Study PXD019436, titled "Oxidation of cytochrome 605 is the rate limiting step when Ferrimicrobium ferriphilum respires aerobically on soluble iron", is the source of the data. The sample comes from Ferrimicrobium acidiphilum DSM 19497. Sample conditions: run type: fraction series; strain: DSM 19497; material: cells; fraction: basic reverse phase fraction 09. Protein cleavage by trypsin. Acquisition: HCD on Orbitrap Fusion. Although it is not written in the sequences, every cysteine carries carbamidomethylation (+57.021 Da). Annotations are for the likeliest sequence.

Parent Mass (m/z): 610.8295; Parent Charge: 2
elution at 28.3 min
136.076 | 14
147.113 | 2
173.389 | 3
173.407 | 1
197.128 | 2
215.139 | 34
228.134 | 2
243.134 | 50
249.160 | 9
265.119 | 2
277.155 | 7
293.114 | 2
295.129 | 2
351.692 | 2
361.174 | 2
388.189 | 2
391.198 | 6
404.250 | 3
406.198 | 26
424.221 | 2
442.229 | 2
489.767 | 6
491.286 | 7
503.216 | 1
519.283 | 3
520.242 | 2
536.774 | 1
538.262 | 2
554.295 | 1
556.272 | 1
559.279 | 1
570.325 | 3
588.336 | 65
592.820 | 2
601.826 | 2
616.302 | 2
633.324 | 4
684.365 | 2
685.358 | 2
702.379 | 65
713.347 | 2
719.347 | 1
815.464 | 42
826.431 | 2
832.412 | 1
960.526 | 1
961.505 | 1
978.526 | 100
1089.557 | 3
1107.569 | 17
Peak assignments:
978.526: y9
588.336: y6
702.379: y7
243.134: b2
815.464: y8
215.139: a2
406.198: b3
1107.569: y10
136.076: imm Y
249.160: internal-YL-CO
277.155: internal-YL
491.286: y5
391.198: internal-YLN
489.767: y9^2+
633.324: b5
519.283: b4
404.250: y4
1089.557: y10-H2O
570.325: y6-H2O
685.358: y7-NH3
684.365: y7-H2O
388.189: b3-H2O
228.134: internal-LN
442.229: internal-PSGSI
520.242: internal-EYLN
293.114: internal-EY
601.826: p-H2O^2+
713.347: b6-NH3
351.692: y7^2+
616.302: b5-NH3
147.113: y1
265.119: internal-EY-CO
961.505: y9-NH3
Proposed sequence: LEYLNPSGSIK
Est. probability: 99%
PTMs: none
Elemental formula: C55H89N13O18
Precursor mass error: -0.3 ppm
Share of listed intensity explained: 95%
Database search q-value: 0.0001
Source protein: Cysteine synthase (cysK, A0A0D8FVF2)
Location: 29-39
Protein's organism: Ferrimicrobium acidiphilum
Order taken from the database: G8-I10